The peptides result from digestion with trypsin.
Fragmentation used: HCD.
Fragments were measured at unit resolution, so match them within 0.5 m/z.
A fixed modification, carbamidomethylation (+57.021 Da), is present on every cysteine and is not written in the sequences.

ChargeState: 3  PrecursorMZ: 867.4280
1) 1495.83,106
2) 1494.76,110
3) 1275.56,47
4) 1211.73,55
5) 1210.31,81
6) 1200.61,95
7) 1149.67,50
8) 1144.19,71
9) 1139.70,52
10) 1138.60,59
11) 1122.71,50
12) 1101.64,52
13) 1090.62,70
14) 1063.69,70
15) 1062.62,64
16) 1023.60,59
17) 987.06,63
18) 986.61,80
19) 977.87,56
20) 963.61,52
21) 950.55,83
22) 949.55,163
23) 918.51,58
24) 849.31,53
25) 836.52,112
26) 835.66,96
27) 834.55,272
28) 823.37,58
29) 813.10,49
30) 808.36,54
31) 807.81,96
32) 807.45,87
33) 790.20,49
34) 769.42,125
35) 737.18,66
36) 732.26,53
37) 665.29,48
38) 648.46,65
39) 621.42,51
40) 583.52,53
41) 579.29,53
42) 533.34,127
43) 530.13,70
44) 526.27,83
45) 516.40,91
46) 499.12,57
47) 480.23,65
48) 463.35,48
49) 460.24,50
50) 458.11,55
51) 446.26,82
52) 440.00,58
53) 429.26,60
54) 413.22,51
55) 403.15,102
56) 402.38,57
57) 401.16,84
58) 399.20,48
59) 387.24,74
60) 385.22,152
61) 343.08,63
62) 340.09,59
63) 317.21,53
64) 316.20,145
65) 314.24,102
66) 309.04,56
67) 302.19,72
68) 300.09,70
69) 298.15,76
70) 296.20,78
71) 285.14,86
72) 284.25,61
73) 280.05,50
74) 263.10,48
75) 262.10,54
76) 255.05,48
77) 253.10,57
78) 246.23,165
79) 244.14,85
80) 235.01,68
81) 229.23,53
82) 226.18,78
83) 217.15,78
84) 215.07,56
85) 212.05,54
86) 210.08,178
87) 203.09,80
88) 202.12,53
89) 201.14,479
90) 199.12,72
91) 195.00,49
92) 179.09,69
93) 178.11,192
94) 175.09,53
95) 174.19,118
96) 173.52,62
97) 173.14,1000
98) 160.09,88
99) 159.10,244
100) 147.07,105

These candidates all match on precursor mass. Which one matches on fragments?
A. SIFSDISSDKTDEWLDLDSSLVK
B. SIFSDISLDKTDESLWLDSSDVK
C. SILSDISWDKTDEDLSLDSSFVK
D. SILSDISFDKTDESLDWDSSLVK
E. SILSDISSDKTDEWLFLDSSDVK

The answer is SILSDISFDKTDESLDWDSSLVK, option D. Counting the matched b and y ions gives 7 for A, 9 for B, 11 for C, 18 for D and 11 for E.

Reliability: 0.99
Explained peaks:
- 147.07: y1
- 246.23: y2
- 446.26: y4
- 533.34: y5
- 648.46: y6
- 834.55: y7
- 949.55: y8
- 1062.62: y9
- 1149.67: y10
- 1494.76: y13
- 986.61: y17 2+
- 1144.19: y20 2+
- 1200.61: y21 2+
- 201.14: b2
- 314.24: b3
- 401.16: b4
- 516.40: b5
- 229.23: y2-NH3
- 296.20: b3-H2O
- 173.14: a2
- 159.10: imm. W
- 835.66: y7 isotope
- 1495.83: y13 isotope